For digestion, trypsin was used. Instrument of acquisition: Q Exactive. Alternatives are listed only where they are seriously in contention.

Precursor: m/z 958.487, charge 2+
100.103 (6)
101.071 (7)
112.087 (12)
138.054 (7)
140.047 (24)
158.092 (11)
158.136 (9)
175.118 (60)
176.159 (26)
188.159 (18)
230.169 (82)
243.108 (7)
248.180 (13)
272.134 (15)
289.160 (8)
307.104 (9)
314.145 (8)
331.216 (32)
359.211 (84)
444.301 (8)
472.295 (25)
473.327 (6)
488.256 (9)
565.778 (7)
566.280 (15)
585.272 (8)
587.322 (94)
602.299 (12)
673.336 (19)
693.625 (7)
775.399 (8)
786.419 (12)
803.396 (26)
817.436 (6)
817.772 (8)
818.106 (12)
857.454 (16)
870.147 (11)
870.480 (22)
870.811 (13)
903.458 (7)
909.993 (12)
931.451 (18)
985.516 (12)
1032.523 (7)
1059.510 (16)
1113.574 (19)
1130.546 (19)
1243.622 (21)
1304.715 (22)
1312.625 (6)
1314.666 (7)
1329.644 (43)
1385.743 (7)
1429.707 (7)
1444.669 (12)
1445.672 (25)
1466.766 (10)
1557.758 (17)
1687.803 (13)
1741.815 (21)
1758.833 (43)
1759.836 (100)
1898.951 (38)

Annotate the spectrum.
y1 +R (175.118), y2 +N (289.160), y4 +QA (488.256), y5 +N (602.299), y6 +A (673.336), y7 +L (786.419), y8 +A (857.454), y9 +Q (985.516), y10 +Q (1113.574), y12 +SE (1329.644), y13 +D (1444.669), y14 +L (1557.758), b1 +[+229.1629]-E (359.211), b2 +L (472.295), b3 +D (587.322), b5 +SE (803.396), b6 +Q (931.451), b7 +Q (1059.510), b8 +A (1130.546), b9 +L (1243.622), b10 +A (1314.666), y1-NH3 (158.092), y2-NH3 (272.134), y5-NH3 (585.272), y12-NH3 (1312.625), a1 (331.216), a2 (444.301), a5 (775.399), a6 (903.458), internal NQ (243.108), internal ANQ (314.145), Imm-Q (101.071), Imm-R-NH3 (112.087), cleaved tag (230.169)

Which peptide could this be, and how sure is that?
[+229.1629]-ELDSEQQALANQANR
Match confidence: 99%
Also possible: none

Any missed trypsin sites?
No missed sites.

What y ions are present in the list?
y1, y2, y4, y5, y6, y7, y8, y9, y10, y12, y13 and y14.